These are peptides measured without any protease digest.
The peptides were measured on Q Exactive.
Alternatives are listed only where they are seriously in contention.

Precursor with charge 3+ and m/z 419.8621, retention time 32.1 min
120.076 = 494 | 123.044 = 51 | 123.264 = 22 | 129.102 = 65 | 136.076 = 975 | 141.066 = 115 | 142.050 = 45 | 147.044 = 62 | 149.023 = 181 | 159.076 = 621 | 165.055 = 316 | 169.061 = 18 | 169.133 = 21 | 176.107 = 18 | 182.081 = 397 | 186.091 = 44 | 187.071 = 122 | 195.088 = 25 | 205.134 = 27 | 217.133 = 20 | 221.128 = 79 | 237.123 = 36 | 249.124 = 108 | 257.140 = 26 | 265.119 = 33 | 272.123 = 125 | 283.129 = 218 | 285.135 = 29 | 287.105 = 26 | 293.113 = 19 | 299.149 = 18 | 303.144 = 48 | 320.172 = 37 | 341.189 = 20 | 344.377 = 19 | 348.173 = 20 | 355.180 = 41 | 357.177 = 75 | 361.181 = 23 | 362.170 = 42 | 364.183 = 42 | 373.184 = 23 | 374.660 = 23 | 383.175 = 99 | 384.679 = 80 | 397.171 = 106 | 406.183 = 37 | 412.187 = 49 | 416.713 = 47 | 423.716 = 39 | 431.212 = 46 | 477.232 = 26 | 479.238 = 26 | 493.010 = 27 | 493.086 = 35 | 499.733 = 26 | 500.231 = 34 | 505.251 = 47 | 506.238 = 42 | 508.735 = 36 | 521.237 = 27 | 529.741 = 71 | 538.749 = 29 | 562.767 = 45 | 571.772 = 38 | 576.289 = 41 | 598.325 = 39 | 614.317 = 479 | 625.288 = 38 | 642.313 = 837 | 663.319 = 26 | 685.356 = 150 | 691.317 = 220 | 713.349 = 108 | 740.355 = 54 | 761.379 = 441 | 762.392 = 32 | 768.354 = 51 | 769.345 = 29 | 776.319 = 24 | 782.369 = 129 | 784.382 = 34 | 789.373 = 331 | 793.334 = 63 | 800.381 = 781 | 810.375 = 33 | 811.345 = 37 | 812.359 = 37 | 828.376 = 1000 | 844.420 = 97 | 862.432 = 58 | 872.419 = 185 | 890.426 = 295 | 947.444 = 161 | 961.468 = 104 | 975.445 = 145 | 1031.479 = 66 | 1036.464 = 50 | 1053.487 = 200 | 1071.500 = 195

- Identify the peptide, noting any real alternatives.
  DAYRQGHFTY
How sure: 99%
Not ruled out: -

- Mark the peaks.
  182.081 y1 +Y, 283.129 y2 +T, 1071.500 y8, 571.772 y9++ +A, 187.071 b2 +DA, 506.238 b4 +YR, 691.317 b6 +QG, 828.376 b7 +H, 975.445 b8 +F, 538.749 b9++ +T, 265.119 y2-H2O, 412.187 y3-H2O, 890.426 y7-H2O, 1053.487 y8-H2O, 562.767 y9-H2O++, 169.061 b2-H2O, 811.345 b7-NH3, 529.741 b9-H2O++, 159.076 a2, 663.319 a6, 800.381 a7, 947.444 a8, 505.251 YRQG internal, 136.076 immonium Y

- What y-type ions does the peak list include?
  y1, y2, y8 and y9.

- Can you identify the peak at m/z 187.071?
  The signal at m/z 187.071 corresponds to b2, namely the first 2 residues (DA), charge 1+.

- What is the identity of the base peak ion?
  The annotation at m/z 828.376 is b7, which stands for the first 7 residues (DAYRQGH), charge 1+.

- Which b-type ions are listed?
  b2, b4, b6, b7, b8 and b9.